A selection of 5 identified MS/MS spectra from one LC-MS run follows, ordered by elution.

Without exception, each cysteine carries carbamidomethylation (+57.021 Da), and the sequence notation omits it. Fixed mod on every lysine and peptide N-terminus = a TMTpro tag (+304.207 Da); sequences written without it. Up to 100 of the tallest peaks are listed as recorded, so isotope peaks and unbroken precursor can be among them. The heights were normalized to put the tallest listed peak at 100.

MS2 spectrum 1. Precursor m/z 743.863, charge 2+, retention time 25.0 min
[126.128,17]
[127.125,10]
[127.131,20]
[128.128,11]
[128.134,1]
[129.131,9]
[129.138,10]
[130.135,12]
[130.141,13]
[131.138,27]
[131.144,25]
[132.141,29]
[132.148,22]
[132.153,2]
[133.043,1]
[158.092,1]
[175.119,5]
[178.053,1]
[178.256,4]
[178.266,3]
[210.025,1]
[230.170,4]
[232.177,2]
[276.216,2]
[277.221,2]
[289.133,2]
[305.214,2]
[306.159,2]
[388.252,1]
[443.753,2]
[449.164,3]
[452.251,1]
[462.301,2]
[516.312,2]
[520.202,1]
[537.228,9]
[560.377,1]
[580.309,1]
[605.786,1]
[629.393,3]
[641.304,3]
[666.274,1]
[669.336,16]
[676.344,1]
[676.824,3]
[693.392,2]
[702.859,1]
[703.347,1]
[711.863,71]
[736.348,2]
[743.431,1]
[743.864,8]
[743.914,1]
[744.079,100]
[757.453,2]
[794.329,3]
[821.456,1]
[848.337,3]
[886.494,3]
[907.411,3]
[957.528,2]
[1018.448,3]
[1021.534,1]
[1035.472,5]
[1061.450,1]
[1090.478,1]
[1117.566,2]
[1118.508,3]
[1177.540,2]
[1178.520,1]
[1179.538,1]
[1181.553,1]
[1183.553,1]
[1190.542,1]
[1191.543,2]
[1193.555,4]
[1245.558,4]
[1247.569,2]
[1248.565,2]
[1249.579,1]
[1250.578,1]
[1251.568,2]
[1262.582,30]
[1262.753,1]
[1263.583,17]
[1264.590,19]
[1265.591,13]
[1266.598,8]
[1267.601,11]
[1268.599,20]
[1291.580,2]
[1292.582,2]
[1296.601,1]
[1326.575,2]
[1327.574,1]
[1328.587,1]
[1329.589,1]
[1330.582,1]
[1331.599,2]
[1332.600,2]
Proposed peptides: {"M[Oxidation]QLQEACMR": 0.90}
Molecular formula: C53[13C]7H104N16[15N]2O19S3
Protein match: Tripartite motif-containing protein 72 (Trim72, Q1XH17)
Annotation: 175.119: y(1) | 306.159: y(2) | 537.228: y(4) | 666.274: y(5) | 794.329: y(6) | 907.411: y(7) | 1035.472: y(8) | 452.251: b(1) | 580.309: b(2) | 693.392: b(3) | 821.456: b(4) | 1021.534: b(6) | 1181.553: b(7) | 158.092: y(1)-NH3 | 289.133: y(2)-NH3 | 449.164: y(3)-NH3 | 520.202: y(4)-NH3 | 1018.448: y(8)-NH3 | 516.312: b(2)-CH4SO | 629.393: b(3)-CH4SO | 757.453: b(4)-CH4SO | 886.494: b(5)-CH4SO | 957.528: b(6)-CH4SO | 1117.566: b(7)-CH4SO | 711.863: precursor-CH4SO 2+ | 743.864: precursor 2+ | 133.043: imm(C(cam)) | 305.214: whole tag | 126.128: tag reporter | 127.125: tag reporter | 127.131: tag reporter | 128.128: tag reporter | 128.134: tag reporter | 129.131: tag reporter | 129.138: tag reporter | 130.135: tag reporter | 130.141: tag reporter | 131.138: tag reporter | 131.144: tag reporter | 132.141: tag reporter | 132.148: tag reporter | 132.153: tag reporter

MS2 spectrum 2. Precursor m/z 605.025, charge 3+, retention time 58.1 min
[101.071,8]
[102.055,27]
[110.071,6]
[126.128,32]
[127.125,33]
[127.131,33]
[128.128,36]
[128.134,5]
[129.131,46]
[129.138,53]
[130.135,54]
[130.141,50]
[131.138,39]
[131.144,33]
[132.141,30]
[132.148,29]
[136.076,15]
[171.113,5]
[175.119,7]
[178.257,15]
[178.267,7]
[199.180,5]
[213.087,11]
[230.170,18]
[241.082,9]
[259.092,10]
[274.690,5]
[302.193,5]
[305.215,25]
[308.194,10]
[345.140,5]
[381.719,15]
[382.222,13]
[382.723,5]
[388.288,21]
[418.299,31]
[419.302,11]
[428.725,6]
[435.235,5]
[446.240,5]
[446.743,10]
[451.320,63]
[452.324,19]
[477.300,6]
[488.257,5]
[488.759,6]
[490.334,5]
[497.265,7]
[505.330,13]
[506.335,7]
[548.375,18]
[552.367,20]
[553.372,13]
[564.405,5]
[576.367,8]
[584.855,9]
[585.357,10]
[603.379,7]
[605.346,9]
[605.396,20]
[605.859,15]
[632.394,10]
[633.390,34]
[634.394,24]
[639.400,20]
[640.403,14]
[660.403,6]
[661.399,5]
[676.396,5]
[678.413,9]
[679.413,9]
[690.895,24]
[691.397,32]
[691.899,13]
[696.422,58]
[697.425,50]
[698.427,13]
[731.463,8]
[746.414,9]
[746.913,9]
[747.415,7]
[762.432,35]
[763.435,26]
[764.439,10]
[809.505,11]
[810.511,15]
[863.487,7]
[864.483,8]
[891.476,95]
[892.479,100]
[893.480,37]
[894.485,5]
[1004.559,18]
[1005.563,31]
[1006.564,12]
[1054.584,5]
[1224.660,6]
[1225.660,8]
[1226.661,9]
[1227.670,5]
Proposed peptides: {"LSQEEILGSTK": 0.99}
Molecular formula: C67[13C]14H139N15[15N]4O26
Protein match: Kinesin light chain 4 (Klc4, Q9DBS5)
Annotation: 451.320: y(1) | 552.367: y(2) | 639.400: y(3) | 696.422: y(4) | 809.505: y(5) | 418.299: b(1) | 505.330: b(2) | 633.390: b(3) | 762.432: b(4) | 891.476: b(5) | 1004.559: b(6) | 678.413: y(4)-H2O | 345.140: int(SQE) | 101.071: imm(Q) | 102.055: imm(E) | 305.215: whole tag | 126.128: tag reporter | 127.125: tag reporter | 127.131: tag reporter | 128.128: tag reporter | 128.134: tag reporter | 129.131: tag reporter | 129.138: tag reporter | 130.135: tag reporter | 130.141: tag reporter | 131.138: tag reporter | 131.144: tag reporter | 132.141: tag reporter | 132.148: tag reporter | 419.302: b(1) isotope | 452.324: y(1) isotope | 506.335: b(2) isotope | 553.372: y(2) isotope | 634.394: b(3) isotope | 640.403: y(3) isotope | 697.425: y(4) isotope | 698.427: y(4) 2nd isotope | 763.435: b(4) isotope | 764.439: b(4) 2nd isotope | 892.479: b(5) isotope | 893.480: b(5) 2nd isotope | 894.485: b(5) 3rd isotope

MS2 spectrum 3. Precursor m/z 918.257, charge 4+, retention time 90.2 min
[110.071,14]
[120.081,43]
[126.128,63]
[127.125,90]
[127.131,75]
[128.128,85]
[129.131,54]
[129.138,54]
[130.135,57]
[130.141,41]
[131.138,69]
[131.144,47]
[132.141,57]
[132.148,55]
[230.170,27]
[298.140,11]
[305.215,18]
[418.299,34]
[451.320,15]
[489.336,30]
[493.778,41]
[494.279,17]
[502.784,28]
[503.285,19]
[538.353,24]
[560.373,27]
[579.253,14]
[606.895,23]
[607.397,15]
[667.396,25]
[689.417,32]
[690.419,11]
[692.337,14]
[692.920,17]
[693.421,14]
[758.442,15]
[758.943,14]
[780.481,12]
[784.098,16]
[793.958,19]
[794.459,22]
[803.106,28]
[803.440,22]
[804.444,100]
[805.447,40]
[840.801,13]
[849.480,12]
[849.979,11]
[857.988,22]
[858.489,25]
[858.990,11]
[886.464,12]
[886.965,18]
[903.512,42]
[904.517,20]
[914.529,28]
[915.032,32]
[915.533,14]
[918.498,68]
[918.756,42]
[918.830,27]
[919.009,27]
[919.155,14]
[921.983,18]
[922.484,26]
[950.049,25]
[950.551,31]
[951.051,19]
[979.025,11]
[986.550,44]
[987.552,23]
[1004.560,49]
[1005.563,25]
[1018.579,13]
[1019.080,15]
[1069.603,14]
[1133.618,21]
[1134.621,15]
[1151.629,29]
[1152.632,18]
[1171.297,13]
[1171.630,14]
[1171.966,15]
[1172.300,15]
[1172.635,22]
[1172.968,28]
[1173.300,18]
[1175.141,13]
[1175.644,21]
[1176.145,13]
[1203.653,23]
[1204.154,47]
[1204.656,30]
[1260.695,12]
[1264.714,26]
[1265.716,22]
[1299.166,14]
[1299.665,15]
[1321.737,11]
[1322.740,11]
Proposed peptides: {"LAAEDVTFIGPDTHAIQAMGDKIESK": 0.99}
Molecular formula: C144[13C]21H268N34[15N]6O50S
Protein match: Propionyl-CoA carboxylase alpha chain, mitochondrial (Pcca, Q91ZA3)
Annotation: 451.320: y(1) | 538.353: y(2) | 667.396: y(3) | 780.481: y(4) | 606.895: y(5) 2+ | 692.920: y(7) 2+ | 758.442: y(8) 2+ | 793.958: y(9) 2+ | 857.988: y(10) 2+ | 914.529: y(11) 2+ | 950.049: y(12) 2+ | 1018.579: y(13) 2+ | 1175.141: y(16) 2+ | 1203.653: y(17) 2+ | 418.299: b(1) | 489.336: b(2) | 560.373: b(3) | 689.417: b(4) | 804.444: b(5) | 903.512: b(6) | 1004.560: b(7) | 1151.629: b(8) | 1264.714: b(9) | 1321.737: b(10) | 886.464: b(14) 2+ | 921.983: b(15) 2+ | 849.480: y(10)-NH3 2+ | 986.550: b(7)-H2O | 1133.618: b(8)-H2O | 110.071: imm(H) | 120.081: imm(F) | 305.215: whole tag | 126.128: tag reporter | 127.125: tag reporter | 127.131: tag reporter | 128.128: tag reporter | 129.131: tag reporter | 129.138: tag reporter | 130.135: tag reporter | 130.141: tag reporter | 131.138: tag reporter | 131.144: tag reporter | 132.141: tag reporter | 132.148: tag reporter | 607.397: y(5) 2+ isotope | 690.419: b(4) isotope | 693.421: y(7) 2+ isotope | 758.943: y(8) 2+ isotope | 794.459: y(9) 2+ isotope | 805.447: b(5) isotope | 849.979: y(10)-NH3 2+ isotope | 858.489: y(10) 2+ isotope | 858.990: y(10) 2+ 2nd isotope | 886.965: b(14) 2+ isotope | 904.517: b(6) isotope | 915.032: y(11) 2+ isotope | 915.533: y(11) 2+ 2nd isotope | 922.484: b(15) 2+ isotope | 950.551: y(12) 2+ isotope | 951.051: y(12) 2+ 2nd isotope | 987.552: b(7)-H2O isotope | 1005.563: b(7) isotope | 1019.080: y(13) 2+ isotope | 1134.621: b(8)-H2O isotope | 1152.632: b(8) isotope | 1175.644: y(16) 2+ isotope | 1176.145: y(16) 2+ 2nd isotope | 1204.154: y(17) 2+ isotope | 1204.656: y(17) 2+ 2nd isotope | 1265.716: b(9) isotope | 1322.740: b(10) isotope

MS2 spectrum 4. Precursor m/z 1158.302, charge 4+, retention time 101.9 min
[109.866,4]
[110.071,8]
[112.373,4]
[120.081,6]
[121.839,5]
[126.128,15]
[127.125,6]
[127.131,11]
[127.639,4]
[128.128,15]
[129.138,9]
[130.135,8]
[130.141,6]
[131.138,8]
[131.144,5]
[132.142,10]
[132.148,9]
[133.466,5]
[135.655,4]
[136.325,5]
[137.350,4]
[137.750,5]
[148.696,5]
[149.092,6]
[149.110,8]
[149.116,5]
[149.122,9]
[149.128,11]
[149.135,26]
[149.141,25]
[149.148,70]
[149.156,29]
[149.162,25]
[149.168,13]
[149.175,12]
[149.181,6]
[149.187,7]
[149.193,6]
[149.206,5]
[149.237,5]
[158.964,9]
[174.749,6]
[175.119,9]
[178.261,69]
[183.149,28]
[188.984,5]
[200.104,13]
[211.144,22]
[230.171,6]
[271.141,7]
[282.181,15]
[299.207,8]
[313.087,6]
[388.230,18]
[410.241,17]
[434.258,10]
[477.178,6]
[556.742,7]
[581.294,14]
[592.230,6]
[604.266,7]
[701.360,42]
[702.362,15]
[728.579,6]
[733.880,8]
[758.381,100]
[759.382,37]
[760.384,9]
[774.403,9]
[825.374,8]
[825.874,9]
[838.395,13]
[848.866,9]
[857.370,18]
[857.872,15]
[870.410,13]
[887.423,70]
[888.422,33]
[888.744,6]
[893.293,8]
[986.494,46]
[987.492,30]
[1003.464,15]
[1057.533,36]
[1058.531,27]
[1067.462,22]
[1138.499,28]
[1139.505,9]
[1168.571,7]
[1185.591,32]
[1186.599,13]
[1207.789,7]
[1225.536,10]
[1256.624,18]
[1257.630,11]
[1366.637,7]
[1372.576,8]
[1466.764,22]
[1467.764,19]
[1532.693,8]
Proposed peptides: {"EM[Oxidation]QENDASM[Oxidation]QNVVFDYLHATAFQGTPLAQAVEGPSENVR": 0.90}
Molecular formula: C192[13C]7H306N52[15N]2O69S2
Protein match: Cytochrome b-c1 complex subunit 1, mitochondrial (Uqcrc1, Q9CZ13)
Annotation: 175.119: y(1) | 388.230: y(3) | 701.360: y(6) | 758.381: y(7) | 887.423: y(8) | 986.494: y(9) | 1057.533: y(10) | 1185.591: y(11) | 1256.624: y(12) | 1466.764: y(14) | 733.880: y(14) 2+ | 434.258: b(1) | 581.294: b(2) | 838.395: b(4) | 1067.462: b(6) | 1138.499: b(7) | 1225.536: b(8) | 1372.576: b(9) | 1168.571: y(11)-NH3 | 1003.464: b(6)-CH4SO | 183.149: int(PL-CO) | 200.104: int(AQ) | 211.144: int(PL) | 271.141: int(AQA) | 282.181: int(PLA) | 410.241: int(PLAQ) | 477.178: int(SM[Oxidation]QN) | 110.071: imm(H) | 120.081: imm(F) | 126.128: tag reporter | 127.125: tag reporter | 127.131: tag reporter | 128.128: tag reporter | 129.138: tag reporter | 130.135: tag reporter | 130.141: tag reporter | 131.138: tag reporter | 131.144: tag reporter | 132.142: tag reporter | 132.148: tag reporter | 702.362: y(6) isotope | 759.382: y(7) isotope | 760.384: y(7) 2nd isotope | 888.422: y(8) isotope | 987.492: y(9) isotope | 1058.531: y(10) isotope | 1139.505: b(7) isotope | 1186.599: y(11) isotope | 1257.630: y(12) isotope | 1467.764: y(14) isotope

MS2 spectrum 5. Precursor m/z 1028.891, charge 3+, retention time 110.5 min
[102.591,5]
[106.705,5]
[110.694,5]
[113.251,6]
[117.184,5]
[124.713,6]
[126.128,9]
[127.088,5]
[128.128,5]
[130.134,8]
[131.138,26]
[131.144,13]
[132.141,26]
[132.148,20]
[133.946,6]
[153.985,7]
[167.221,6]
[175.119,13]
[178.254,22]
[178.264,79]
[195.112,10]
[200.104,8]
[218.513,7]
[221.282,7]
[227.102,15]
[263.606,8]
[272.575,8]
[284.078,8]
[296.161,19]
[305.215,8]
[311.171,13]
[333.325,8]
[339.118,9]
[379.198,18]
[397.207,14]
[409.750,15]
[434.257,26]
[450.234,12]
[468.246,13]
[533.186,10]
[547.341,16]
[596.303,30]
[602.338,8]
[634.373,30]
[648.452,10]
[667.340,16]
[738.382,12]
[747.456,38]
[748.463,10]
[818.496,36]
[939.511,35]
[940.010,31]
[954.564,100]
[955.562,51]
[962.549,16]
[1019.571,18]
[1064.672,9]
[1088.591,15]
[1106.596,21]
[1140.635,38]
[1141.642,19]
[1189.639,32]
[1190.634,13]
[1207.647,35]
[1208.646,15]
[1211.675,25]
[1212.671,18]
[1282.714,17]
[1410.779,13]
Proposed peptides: {"ELSLAGSGSTPPTTAQAAWPEVLELVR": 0.99}
Molecular formula: C131[13C]7H223N33[15N]2O44
Protein match: Myosin light chain kinase 3 (Mylk3, Q3UIZ8)
Annotation: 175.119: y(1) | 954.564: y(8) | 1140.635: y(9) | 1211.675: y(10) | 1282.714: y(11) | 1410.779: y(12) | 939.511: y(17) 2+ | 434.257: b(1) | 547.341: b(2) | 634.373: b(3) | 747.456: b(4) | 818.496: b(5) | 962.549: b(7) | 1019.571: b(8) | 1106.596: b(9) | 1207.647: b(10) | 1088.591: b(9)-H2O | 1189.639: b(10)-H2O | 195.112: int(PP) | 200.104: int(AQ) | 227.102: int(PE) | 296.161: int(TPP) | 397.207: int(TPPT) | 468.246: int(PPTTA) | 596.303: int(PPTTAQ) | 305.215: whole tag | 126.128: tag reporter | 128.128: tag reporter | 130.134: tag reporter | 131.138: tag reporter | 131.144: tag reporter | 132.141: tag reporter | 132.148: tag reporter | 748.463: b(4) isotope | 940.010: y(17) 2+ isotope | 955.562: y(8) isotope | 1141.642: y(9) isotope | 1190.634: b(10)-H2O isotope | 1208.646: b(10) isotope | 1212.671: y(10) isotope

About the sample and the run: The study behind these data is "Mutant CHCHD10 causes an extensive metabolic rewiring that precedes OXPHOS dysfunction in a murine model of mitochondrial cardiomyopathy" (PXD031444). Taxon: Mus musculus. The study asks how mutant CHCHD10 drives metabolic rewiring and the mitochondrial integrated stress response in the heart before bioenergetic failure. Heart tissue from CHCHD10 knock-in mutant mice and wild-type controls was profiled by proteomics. The sample: material: heart. Digestion protease: trypsin. Data were collected with HCD fragmentation on Orbitrap Fusion Lumos.